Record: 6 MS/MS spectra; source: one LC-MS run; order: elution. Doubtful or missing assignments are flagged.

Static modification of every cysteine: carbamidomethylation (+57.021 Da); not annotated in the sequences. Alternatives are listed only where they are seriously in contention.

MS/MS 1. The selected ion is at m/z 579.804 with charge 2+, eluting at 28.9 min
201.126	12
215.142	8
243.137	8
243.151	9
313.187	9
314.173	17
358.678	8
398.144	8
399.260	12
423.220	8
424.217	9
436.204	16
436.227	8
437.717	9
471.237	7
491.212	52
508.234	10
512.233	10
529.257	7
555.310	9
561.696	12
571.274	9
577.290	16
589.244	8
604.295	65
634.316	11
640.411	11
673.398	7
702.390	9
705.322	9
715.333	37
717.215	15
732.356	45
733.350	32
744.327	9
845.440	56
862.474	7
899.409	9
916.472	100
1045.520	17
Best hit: LEAIQINDN[Deamidated]K
Est. probability: 0.55
Alternative assignments: LEAIQIN[Deamidated]DNK, probability 0.40
Same sequence; the site is what is uncertain.
What each peak is, assuming the first: 215.14 (a2); 243.14 (b2); 313.19 (int. AIQ); 314.17 (b3); 423.22 (y7 2+); 491.21 (y4); 555.31 (b5); 604.30 (y5); 715.33 (y6-NH3); 732.36 (y6); 845.44 (y7); 916.47 (y8); 1045.52 (y9)

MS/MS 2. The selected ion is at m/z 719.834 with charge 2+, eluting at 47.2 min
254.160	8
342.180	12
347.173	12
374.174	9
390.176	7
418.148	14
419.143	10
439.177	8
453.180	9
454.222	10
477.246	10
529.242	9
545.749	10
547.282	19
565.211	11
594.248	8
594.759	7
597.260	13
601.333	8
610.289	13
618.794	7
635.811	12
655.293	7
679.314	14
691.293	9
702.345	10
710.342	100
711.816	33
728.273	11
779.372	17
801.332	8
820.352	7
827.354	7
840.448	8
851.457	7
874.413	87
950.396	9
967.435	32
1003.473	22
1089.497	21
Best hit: [Delta:H(2)C(2)]-NLSMGMNLGNM[Oxidation]SK
Est. probability: 0.35
Alternative assignments: nothing close
What each peak is: 529.24 (b5); 601.33 (y6-CH4SO); 779.37 (y7); 950.40 (y9-NH3); 967.44 (y9)

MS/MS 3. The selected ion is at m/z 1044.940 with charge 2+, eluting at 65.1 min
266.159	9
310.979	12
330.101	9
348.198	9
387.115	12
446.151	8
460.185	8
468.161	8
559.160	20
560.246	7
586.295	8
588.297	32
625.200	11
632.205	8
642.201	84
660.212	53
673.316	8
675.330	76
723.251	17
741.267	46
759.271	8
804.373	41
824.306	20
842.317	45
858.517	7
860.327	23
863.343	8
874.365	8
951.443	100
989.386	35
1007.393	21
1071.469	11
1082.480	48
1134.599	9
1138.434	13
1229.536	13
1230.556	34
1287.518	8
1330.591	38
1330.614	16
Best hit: [Formyl]-ADDGGDTVTFMFESPTQDK
Est. probability: 0.90
Alternative assignments: nothing close
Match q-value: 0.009
Protein match: Proliferating cellular nuclear antigen 1 (PCNA, Q9M7Q7)
Position in protein: 92-110
What each peak is: 387.12 (b4); 559.16 (b6); 588.30 (y5); 642.20 (b7-H2O); 660.21 (b7); 675.33 (y6); 741.27 (b8-H2O); 759.27 (b8); 804.37 (y7); 842.32 (b9-H2O); 860.33 (b9); 951.44 (y8); 989.39 (b10-H2O); 1007.39 (b10); 1082.48 (y9); 1138.43 (b11); 1229.54 (y10); 1330.59 (y11)

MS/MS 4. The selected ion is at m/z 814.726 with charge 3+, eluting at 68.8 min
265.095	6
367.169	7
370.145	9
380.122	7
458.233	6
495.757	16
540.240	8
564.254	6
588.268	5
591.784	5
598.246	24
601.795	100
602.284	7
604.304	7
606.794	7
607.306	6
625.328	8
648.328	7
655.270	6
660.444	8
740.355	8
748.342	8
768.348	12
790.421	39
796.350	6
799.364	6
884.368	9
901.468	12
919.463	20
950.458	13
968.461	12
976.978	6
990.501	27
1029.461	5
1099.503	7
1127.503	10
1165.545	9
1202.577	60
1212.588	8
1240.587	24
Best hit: LMDIDSEH[Oxidation]LGIPDAEYH[Oxidation]SIVR
Est. probability: 0.35
Alternative assignments: nothing close
What each peak is: 495.76 (y8 2+); 564.25 (b10 2+); 588.27 (b5); 601.80 (y10 2+); 790.42 (y6); 919.46 (y7); 990.50 (y8); 1099.50 (a10); 1127.50 (b10); 1202.58 (y10); 1212.59 (a11); 1240.59 (b11)

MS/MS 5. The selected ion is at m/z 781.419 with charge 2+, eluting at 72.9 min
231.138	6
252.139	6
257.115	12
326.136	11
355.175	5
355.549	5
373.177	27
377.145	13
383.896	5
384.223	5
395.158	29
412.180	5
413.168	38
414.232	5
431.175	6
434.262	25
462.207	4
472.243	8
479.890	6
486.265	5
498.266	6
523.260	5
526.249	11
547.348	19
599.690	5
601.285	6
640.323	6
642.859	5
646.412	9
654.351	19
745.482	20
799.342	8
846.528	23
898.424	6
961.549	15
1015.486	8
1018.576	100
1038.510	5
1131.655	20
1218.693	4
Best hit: [Formyl]-DLSSIGDTVVISVTK
Est. probability: 0.85
Alternative assignments: nothing close
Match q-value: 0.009
What each peak is: 231.14 (y2-NH3); 257.12 (b2); 326.14 (b3-H2O); 413.17 (b4-H2O); 431.18 (b4); 434.26 (y4); 526.25 (b5-H2O); 547.35 (y5); 601.29 (b6); 646.41 (y6); 745.48 (y7); 799.34 (b8-H2O); 846.53 (y8); 898.42 (b9-H2O); 961.55 (y9); 1015.49 (b10); 1018.58 (y10); 1131.66 (y11); 1218.69 (y12)

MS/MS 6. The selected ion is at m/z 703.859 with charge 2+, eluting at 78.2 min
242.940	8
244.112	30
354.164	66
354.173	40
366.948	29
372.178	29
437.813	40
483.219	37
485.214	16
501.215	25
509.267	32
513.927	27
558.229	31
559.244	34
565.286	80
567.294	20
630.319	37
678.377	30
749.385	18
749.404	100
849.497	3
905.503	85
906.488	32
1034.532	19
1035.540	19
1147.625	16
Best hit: EELEEIVEFLR at M+1
Est. probability: 0.30
Alternative assignments: nothing close
What each peak is: 354.16 (b3-H2O); 372.18 (b3); 501.22 (b4); 509.27 (y8-NH3 2+); 630.32 (y10-NH3 2+); 905.50 (y7); 1147.63 (y9)

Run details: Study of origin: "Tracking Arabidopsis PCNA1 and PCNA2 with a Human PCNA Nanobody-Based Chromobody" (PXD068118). Species of origin: Arabidopsis thaliana. Digestion was done with trypsin. Acquisition was done on timsTOF Pro 2.